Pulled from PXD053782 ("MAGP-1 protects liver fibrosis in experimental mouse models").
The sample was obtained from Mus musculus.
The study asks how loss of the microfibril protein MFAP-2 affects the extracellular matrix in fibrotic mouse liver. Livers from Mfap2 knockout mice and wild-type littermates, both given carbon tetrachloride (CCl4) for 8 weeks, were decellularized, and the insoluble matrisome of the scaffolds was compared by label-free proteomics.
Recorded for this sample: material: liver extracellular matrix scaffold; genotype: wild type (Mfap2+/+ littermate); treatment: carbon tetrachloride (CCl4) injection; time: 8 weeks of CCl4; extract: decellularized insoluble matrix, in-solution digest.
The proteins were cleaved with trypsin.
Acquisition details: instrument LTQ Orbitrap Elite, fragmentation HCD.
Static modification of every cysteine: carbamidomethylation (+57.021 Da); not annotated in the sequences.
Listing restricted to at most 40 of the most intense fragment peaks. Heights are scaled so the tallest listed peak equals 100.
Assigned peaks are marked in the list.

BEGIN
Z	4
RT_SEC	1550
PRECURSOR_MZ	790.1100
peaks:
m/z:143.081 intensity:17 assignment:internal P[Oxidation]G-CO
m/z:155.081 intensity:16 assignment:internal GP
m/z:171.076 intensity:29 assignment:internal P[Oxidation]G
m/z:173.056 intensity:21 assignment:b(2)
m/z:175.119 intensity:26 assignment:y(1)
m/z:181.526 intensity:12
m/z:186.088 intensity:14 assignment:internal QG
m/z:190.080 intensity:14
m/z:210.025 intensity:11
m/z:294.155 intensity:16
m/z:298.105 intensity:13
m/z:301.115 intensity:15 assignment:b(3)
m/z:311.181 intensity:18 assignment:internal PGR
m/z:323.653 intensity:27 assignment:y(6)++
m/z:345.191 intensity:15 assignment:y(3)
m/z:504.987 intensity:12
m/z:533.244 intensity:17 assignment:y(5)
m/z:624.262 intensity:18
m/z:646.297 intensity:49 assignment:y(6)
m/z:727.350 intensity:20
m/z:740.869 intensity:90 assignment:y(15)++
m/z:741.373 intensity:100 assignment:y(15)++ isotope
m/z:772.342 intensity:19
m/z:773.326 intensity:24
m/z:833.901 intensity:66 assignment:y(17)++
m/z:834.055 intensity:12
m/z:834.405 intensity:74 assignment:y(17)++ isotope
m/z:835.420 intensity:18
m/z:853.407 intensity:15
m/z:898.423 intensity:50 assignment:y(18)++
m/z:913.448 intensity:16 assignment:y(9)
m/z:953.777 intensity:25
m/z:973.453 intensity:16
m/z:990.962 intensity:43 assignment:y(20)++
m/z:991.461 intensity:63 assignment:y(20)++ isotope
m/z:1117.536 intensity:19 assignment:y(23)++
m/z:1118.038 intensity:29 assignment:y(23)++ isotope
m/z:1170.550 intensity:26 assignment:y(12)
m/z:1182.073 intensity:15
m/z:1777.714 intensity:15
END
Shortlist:
1) GDQGPM[Oxidation]GHQGPVGQEGEPGRP[Oxidation]GSPGLP[Oxidation]GMP[Oxidation]GR 0.20
2) GDQGP[Oxidation]MGHQGPVGQEGEPGRP[Oxidation]GSPGLP[Oxidation]GMP[Oxidation]GR 0.15
Localization is not certain.
Observed mass: 3156.411 Da